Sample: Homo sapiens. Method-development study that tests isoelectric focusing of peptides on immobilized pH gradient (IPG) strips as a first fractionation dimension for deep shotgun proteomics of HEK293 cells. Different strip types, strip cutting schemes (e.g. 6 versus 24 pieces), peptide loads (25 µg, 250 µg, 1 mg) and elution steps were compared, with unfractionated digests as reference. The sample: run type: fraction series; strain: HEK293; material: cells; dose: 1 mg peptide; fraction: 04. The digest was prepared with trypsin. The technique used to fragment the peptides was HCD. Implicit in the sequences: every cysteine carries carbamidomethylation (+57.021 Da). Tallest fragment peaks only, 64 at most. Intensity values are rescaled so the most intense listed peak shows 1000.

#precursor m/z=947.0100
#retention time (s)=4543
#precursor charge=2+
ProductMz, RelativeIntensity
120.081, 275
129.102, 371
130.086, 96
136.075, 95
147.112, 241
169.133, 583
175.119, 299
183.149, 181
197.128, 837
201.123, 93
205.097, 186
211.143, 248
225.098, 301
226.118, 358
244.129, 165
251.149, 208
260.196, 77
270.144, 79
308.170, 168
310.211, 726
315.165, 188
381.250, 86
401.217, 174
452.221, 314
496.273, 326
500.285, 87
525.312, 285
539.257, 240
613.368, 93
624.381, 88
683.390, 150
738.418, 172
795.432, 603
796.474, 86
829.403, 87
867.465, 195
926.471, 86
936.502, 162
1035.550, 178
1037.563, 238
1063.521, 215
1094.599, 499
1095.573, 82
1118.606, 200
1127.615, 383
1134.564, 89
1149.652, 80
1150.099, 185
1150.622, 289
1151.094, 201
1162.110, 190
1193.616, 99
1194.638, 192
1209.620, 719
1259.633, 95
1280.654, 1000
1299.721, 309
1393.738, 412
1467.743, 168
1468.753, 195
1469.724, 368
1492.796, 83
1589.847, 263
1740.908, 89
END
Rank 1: FGVPVIADGGIQ(deam)NVGHIAK - probable, 95%
Mods: deamidation on Q12
Chemical formula: C86H137N23O25
Calculated mass: 1892.0156 Da
Error: -5.4 ppm
Taxon: Homo sapiens
Identified fragments: y1 (147.112) | y5 (525.312) | y6 (624.381) | y7 (738.418) | y8 (867.465) | y10 (1037.563) | y11 (1094.599) | y12 (1209.620) | y13 (1280.654) | y14 (1393.738) | y15 (1492.796) | y16 (1589.847) | y16^2 (795.432) | b2 (205.097) | b4 (401.217) | b5 (500.285) | b6 (613.368) | y1-H2O (129.102) | y1-NH3 (130.086) | y2-NH3 (201.123) | int. GHI (308.170) | int. PVI (310.211) | int. PVIA (381.250) | int. PVIAD (496.273) | F immonium (120.081)